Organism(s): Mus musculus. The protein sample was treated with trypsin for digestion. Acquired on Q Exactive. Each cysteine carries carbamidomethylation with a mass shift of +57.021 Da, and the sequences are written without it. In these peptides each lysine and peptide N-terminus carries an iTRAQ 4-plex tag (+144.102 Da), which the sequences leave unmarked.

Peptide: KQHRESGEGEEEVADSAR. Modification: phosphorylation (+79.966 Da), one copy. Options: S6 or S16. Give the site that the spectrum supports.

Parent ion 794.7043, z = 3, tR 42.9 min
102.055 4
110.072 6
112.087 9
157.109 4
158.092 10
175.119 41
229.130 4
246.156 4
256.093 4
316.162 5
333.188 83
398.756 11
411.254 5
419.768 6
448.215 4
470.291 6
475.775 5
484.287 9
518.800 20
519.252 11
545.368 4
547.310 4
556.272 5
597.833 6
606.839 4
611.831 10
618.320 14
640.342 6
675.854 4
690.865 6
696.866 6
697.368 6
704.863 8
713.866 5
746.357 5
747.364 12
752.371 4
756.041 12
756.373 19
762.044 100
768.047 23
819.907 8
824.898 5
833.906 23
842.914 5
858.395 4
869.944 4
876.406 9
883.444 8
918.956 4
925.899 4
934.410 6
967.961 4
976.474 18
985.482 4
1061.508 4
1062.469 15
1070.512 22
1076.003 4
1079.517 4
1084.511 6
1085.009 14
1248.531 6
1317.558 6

It is S6, and not S16, that fits y3 at 333.188, y6 at 618.320 and y10 at 1062.469. The modification is placed on S6, which gives KQHRES[Phospho]GEGEEEVADSAR.

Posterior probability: 99%
Fragment matches: precursor-H3PO4^3 762.044, y3 333.188, y1 175.119, b12-H3PO4^2 833.906, b6-H3PO4^2 518.800, b15-H3PO4^2 976.474, y10 1062.469, y6 618.320, y7 747.364, y5 519.252, b8-H3PO4^2 611.831, y1-NH3 158.092, b5^2 484.287, y8 876.406, imm. R-NH3 112.087, b10-H3PO4^2 704.863, b13-H3PO4^2 883.444, b4^2 419.768, y12 1248.531, y17-H3PO4^2 934.410, b9-H3PO4^2 640.342, imm. H 110.072, y13-H3PO4 1317.558, y3-NH3 316.162, b5-NH3^2 475.775, b4-NH3^2 411.254, b2 545.368, b14-H3PO4^2 918.956, y4 448.215, y2-NH3 229.130, y2 246.156, b7-H3PO4^2 547.310, imm. E 102.055, y1-H2O 157.109, y8-H2O 858.395